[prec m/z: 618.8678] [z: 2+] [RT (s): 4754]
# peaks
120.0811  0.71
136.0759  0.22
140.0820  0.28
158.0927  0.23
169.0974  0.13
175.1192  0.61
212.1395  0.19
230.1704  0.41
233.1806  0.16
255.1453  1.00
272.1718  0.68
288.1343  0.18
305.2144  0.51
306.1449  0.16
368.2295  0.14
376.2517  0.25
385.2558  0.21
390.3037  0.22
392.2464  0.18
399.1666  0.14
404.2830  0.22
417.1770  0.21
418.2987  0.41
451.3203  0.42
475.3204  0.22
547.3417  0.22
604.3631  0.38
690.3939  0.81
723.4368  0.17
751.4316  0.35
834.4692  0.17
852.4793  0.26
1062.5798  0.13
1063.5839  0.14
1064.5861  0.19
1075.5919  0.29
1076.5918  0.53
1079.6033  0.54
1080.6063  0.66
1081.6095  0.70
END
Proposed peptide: [TMTpro]-LEGFTLPR, high, 99%
PTMs: a TMTpro tag on the N-terminus
Elemental formula: C51[13C]7H94N12[15N]2O15
Monoisotopic mass: 1235.7199 Da
Precursor mass error: +1.0 ppm
Share of listed intensity explained: 54%
Bonds covered: 7 of 7
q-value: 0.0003
Annotation: imm. F = 120.0811 | y1-NH3 = 158.0927 | y1 = 175.1192 | y2-NH3 = 255.1453 | y2 = 272.1718 | internal GFT-H2O = 288.1343 | tag ion = 305.2144 | internal GFT = 306.1449 | y3-NH3 = 368.2295 | y3 = 385.2558 | a1 = 390.3037 | b1 = 418.2987 | b2 = 547.3417 | b3 = 604.3631 | y6 = 690.3939 | a4 = 723.4368 | b4 = 751.4316 | b5-H2O = 834.4692 | b5 = 852.4793

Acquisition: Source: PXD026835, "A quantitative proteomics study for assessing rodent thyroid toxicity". The sample material stems from Rattus norvegicus. Proteins were subjected to digestion with trypsin. How were the spectra acquired? On Q Exactive HF, using HCD.